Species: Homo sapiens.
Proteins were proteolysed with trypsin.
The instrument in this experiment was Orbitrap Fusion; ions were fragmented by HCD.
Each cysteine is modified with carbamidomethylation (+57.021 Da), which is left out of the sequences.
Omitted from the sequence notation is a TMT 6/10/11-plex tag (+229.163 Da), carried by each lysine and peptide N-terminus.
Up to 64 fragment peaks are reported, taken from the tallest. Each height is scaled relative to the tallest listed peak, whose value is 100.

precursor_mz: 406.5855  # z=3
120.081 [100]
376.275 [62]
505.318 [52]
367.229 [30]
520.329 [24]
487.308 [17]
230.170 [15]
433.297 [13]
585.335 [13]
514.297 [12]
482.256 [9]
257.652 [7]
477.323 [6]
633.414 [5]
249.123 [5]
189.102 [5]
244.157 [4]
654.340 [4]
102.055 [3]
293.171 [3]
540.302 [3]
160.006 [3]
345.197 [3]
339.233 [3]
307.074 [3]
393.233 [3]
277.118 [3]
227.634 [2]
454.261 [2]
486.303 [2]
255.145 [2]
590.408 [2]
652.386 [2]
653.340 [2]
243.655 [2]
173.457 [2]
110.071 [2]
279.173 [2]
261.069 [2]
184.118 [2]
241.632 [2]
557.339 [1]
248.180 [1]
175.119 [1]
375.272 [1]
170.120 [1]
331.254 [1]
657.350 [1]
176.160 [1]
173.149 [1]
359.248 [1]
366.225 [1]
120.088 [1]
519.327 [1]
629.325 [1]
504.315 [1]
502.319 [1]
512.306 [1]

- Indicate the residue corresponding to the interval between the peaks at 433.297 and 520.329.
  Delta = 87.032; match: serine (S) (residue mass 87.032).

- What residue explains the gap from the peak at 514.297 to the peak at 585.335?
  Gap: 71.038 | Match: alanine (A) | Residue mass: 71.037

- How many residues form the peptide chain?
  Number of residues: 7.

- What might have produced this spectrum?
  * HFALSGK - confident

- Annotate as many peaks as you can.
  [(110.071, "immonium H"), (120.081, "immonium F"), (184.118, "b1^2"), (230.170, "whole tag"), (257.652, "b2^2"), (293.171, "b3^2"), (339.233, "a1"), (359.248, "y1-17"), (367.229, "b1"), (376.275, "y1"), (393.233, "b5^2"), (433.297, "y2"), (486.303, "a2"), (502.319, "y3-18"), (514.297, "b2"), (520.329, "y3"), (557.339, "a3"), (585.335, "b3"), (633.414, "y4")]